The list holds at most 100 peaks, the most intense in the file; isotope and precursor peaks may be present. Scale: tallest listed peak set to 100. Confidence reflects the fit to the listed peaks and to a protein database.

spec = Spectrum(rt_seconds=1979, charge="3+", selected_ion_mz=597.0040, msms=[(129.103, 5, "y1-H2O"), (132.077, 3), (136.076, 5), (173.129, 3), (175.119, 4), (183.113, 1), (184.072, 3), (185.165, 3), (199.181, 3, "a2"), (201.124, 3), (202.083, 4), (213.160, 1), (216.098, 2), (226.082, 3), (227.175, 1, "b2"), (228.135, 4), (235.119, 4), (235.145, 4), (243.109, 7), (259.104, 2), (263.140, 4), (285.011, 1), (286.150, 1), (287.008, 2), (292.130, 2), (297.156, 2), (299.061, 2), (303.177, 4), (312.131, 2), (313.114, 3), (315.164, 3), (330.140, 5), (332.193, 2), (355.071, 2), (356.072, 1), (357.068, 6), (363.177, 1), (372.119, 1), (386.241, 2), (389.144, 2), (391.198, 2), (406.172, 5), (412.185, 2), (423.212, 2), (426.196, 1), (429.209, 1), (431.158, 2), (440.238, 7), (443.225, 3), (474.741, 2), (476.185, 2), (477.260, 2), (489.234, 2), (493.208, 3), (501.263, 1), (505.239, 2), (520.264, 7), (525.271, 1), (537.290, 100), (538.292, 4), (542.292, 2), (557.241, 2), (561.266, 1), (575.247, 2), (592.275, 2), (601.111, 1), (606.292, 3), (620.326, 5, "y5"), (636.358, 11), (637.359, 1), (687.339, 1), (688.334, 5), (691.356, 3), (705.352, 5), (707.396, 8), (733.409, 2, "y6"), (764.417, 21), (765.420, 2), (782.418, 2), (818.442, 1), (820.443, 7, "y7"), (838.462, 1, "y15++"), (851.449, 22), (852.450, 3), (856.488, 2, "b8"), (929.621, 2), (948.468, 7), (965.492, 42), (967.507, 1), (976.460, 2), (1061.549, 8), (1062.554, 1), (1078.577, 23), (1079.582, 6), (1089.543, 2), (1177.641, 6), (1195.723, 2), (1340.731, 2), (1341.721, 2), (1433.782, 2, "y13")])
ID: LLEKGVSELSISKEEK
Assignment confidence: 0.90
Mods: none
Molecular formula: C78H137N19O28
Precursor error: +1.2 ppm
Bonds covered: 7 of 15
Protein's organism: Candida albicans
Precursor neutral mass: 1787.990 Da
Order taken from the database: K4-E8, S12-K16

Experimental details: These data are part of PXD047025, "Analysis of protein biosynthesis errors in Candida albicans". The sample material stems from Candida albicans. The peptides result from digestion with trypsin. Measured on Q Exactive.